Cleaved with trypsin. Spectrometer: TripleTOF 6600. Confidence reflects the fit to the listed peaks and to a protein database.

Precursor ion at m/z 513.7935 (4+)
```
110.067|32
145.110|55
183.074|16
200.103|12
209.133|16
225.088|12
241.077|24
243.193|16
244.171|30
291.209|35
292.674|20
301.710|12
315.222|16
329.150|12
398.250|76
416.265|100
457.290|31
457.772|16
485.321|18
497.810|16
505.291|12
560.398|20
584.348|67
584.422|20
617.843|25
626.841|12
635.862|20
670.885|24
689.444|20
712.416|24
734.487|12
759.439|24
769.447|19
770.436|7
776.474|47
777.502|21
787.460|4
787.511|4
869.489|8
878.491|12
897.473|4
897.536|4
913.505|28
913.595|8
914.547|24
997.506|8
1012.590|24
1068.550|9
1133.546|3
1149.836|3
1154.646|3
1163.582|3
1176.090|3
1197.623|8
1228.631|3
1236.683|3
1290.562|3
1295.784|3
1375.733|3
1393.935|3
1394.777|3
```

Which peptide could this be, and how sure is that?
1) [iTRAQ4plex]-VATPAQAQEVHSELRK[iTRAQ4plex] (near certain, 99%)

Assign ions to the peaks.
291.209	y1 +K[iTRAQ4plex]
560.398	y3 +LR
689.444	y4 +E
776.474	y5 +S
913.505	y6 +H
1012.590	y7 +V
670.885	y10^2+ +AQE
770.436	y12^2+ +AQ
869.489	y14^2+ +TP
244.171	b1 +[iTRAQ4plex]-V
315.222	b2 +A
416.265	b3 +T
584.348	b5 +PA
712.416	b6 +Q
759.439	y5-NH3
497.810	y7-H2O^2+
626.841	y9-NH3^2+
398.250	b3-H2O
200.103	internal AQ
329.150	internal AQE
145.110	intact tag